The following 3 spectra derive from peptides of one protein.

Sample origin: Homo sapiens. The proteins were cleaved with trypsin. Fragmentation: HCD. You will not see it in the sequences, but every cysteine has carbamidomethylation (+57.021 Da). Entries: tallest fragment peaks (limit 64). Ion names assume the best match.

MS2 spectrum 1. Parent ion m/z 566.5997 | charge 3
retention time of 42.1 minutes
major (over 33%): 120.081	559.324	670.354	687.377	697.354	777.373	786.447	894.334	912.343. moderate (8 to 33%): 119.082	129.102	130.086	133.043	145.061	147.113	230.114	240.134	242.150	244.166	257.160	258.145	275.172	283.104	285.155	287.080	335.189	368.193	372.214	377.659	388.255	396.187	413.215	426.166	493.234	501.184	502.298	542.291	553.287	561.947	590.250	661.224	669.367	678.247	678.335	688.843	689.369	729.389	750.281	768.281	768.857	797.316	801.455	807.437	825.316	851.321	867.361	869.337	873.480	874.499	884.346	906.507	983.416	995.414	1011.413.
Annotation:
120.081 imm F
129.102 y1-H2O+
130.086 y1-NH3+
133.043 imm C(cam)
145.061 b1+
147.113 y1+
242.150 int LQ
257.160 y2-H2O+
258.145 y2-NH3+
275.172 y2+
285.155 int VQG
287.080 b2-H2O+
388.255 y3+
413.215 int QGNL
501.184 b4-NH3+
502.298 y4+
542.291 y5-NH3+
559.324 y5+
661.224 b5-NH3+
670.354 y6-NH3+
678.247 b5+
687.377 y6+
688.843 y12-NH3++
697.354 y12++
768.857 y13-NH3++
777.373 y13++
786.447 y7+
797.316 a6+
825.316 b6+
873.480 y8+
884.346 a7+
894.334 b7-H2O+
912.343 b7+
983.416 a8+
1011.413 b8+
Peptide call: [+43.0058]-TCGRCFSVQGNLQK, probability 0.99

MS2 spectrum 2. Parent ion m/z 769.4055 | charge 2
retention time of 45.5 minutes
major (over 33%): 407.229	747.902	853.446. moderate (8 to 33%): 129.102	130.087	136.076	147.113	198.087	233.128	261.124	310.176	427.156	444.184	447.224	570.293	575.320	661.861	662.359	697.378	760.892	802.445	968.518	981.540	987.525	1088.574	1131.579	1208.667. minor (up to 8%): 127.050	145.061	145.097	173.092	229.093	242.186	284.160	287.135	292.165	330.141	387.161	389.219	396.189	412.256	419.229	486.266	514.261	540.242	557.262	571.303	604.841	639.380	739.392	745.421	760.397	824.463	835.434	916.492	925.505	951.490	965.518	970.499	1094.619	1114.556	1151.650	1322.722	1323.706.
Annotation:
129.102 y1-H2O+
130.087 y1-NH3+
136.076 imm Y
145.061 b1+
147.113 y1+
198.087 b2-H2O+
229.093 int NGG
233.128 int YP-CO
242.186 int LK
261.124 int YP
284.160 int PSV
292.165 y2-H2O+
310.176 y2+
330.141 b3+
387.161 b4+
389.219 y3-H2O+
407.229 y3+
412.256 int KPSV
427.156 b5-NH3+
444.184 b5+
447.224 int PSVY
540.242 b6-NH3+
557.262 b6+
570.293 y4+
604.841 y11++
661.861 y12++
662.359 y12++ isotope
697.378 y13++
760.397 precursor-H2O++
760.892 precursor-NH3++
835.434 y7-H2O+
853.446 y7+
951.490 b10-NH3+
968.518 b10+
981.540 y8+
1094.619 y9+
1114.556 b11-NH3+
1131.579 b11+
1151.650 y10+
1208.667 y11+
1322.722 y12+
Peptide call: [+43.0058]-TANGGLKPSVYPYK, probability 0.99

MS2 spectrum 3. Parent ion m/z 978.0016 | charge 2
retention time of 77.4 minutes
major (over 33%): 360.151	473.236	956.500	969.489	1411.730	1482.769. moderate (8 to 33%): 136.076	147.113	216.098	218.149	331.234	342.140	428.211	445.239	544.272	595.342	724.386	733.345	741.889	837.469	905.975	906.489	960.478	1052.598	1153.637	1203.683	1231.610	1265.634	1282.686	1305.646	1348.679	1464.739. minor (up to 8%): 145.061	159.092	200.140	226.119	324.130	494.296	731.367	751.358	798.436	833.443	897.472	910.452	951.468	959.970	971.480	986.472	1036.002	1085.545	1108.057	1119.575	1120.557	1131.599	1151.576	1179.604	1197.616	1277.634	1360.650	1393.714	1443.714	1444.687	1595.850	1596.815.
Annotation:
136.076 imm Y
145.061 b1+
147.113 y1+
200.140 y2-H2O+
216.098 int TN
218.149 y2+
331.234 y3+
342.140 b3-H2O+
360.151 b3+
428.211 int NIAE
445.239 a4+
473.236 b4+
494.296 y4+
544.272 b5+
595.342 y5+
724.386 y6+
731.367 b13++
741.889 y13++
798.436 y14++
837.469 y7+
897.472 y16-NH3++
905.975 y16++
969.489 precursor-NH3++
1052.598 y9+
1153.637 y10+
1231.610 b11+
1282.686 y11+
1360.650 b12+
1393.714 y12-H2O+
1411.730 y12+
1443.714 b13-H2O+
1444.687 b13-NH3+
1464.739 y13-H2O+
1482.769 y13+
1595.850 y14+
Peptide call: [+43.0058]-TTNIAEETSKIETYIAK, probability 0.99

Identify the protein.
Zinc finger and BTB domain-containing protein 38 (ZBTB38, Q8NAP3).

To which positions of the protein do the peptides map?
TANGGLKPSVYPYK (551-564), TTNIAEETSKIETYIAK (805-821), TCGRCFSVQGNLQK (1042-1055).

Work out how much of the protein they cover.
The peptides include 45 of the 1195 residues of the protein (4%).